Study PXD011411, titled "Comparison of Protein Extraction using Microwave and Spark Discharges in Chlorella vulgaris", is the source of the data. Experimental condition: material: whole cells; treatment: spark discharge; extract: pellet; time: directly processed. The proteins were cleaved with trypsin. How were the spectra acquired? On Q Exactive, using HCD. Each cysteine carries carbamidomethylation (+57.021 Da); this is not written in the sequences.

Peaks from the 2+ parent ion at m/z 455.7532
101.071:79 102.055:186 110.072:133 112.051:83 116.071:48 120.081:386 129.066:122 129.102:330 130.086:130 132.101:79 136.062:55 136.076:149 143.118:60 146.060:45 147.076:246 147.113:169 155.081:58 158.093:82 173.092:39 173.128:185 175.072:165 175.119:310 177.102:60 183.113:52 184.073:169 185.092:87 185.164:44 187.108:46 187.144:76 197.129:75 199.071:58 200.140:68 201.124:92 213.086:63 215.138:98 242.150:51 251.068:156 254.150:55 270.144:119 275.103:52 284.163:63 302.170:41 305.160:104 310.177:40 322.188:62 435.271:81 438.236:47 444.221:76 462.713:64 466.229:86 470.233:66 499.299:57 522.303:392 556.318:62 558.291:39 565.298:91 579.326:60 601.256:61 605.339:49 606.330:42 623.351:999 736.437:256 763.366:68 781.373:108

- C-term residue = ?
  Arginine (R).

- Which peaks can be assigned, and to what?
  175.119 y1, 322.188 y2, 435.271 y3, 522.303 y4, 623.351 y5, 736.437 y6, 175.072 b2, 158.093 y1-NH3, 305.160 y2-NH3, 605.339 y5-H2O, 606.330 y5-NH3, 270.144 b3-H2O, 147.076 a2, 173.128 int(SI-CO), 183.113 int(SI-H2O), 187.144 int(IT-CO), 197.129 int(IT-H2O), 201.124 int(SI), 215.138 int(IT), 302.170 int(SIT), 120.081 imm. F

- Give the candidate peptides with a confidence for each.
  * SSITSLFR - 0.99